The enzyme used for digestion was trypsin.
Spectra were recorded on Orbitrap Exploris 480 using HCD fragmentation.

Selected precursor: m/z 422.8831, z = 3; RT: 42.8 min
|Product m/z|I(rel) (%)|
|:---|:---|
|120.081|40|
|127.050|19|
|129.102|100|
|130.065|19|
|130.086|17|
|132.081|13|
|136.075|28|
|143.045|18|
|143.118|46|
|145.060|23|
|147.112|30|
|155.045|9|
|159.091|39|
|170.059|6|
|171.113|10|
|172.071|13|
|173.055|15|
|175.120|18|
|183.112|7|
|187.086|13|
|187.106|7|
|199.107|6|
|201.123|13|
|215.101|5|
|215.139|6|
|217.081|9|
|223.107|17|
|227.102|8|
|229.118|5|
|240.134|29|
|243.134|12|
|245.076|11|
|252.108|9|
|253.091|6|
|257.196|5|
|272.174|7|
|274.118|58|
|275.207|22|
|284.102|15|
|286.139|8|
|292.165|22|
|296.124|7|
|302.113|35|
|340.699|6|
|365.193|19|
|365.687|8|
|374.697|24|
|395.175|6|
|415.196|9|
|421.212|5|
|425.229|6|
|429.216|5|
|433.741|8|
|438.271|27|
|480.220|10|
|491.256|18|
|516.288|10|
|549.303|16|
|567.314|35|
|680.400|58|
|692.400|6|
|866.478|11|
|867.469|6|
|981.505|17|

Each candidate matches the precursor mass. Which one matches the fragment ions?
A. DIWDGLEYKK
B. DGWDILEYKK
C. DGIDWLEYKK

(C)

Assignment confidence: 99%
Peak assignments:
* 129.102 = y1-H2O
* 130.086 = y1-NH3
* 136.075 = immonium Y
* 145.060 = a2
* 147.112 = y1
* 155.045 = b2-H2O
* 159.091 = immonium W
* 173.055 = b2
* 257.196 = y2-H2O
* 275.207 = y2
* 286.139 = b3
* 340.699 = y5^2
* 415.196 = internal IDW
* 425.229 = y6-NH3^2
* 429.216 = internal WLE
* 433.741 = y6^2
* 438.271 = y3
* 491.256 = y7^2
* 549.303 = y4-H2O
* 567.314 = y4
* 680.400 = y5
* 866.478 = y6
* 981.505 = y7